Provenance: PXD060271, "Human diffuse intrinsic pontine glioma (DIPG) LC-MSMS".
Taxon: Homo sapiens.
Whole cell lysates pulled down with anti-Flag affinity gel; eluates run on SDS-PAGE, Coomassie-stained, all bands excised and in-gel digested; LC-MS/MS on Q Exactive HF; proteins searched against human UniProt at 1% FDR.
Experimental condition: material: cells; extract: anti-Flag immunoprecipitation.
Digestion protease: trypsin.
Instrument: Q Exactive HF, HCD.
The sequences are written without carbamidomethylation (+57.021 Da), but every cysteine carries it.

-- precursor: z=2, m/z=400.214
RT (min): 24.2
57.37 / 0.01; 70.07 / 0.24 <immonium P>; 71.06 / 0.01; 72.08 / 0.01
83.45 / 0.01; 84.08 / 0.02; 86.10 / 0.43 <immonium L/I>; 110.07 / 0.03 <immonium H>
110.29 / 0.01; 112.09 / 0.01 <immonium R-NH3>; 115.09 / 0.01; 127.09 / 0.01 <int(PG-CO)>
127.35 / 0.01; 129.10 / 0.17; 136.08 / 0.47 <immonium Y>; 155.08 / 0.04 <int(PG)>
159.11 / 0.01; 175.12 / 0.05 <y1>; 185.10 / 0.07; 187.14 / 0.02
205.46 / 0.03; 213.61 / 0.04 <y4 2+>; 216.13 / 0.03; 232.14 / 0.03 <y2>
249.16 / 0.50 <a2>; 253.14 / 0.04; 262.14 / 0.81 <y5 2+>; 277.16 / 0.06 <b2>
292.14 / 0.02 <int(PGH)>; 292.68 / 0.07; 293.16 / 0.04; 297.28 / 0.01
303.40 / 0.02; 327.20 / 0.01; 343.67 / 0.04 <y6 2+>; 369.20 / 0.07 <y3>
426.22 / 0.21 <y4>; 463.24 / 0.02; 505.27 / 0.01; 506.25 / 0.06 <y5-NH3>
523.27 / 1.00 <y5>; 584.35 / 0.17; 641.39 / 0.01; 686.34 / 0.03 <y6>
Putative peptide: IYPGHGR, probability 0.99
Calculated mass: 798.4137 Da
Matched intensity: 83%
Backbone bonds with an ion: 6 of 6
From protein: Large ribosomal subunit protein eL24 (RPL24, P83731)
Location: 13-19
Protein's organism: Homo sapiens
Measured neutral mass: 798.413 Da
Order not fixed by the main ion series: none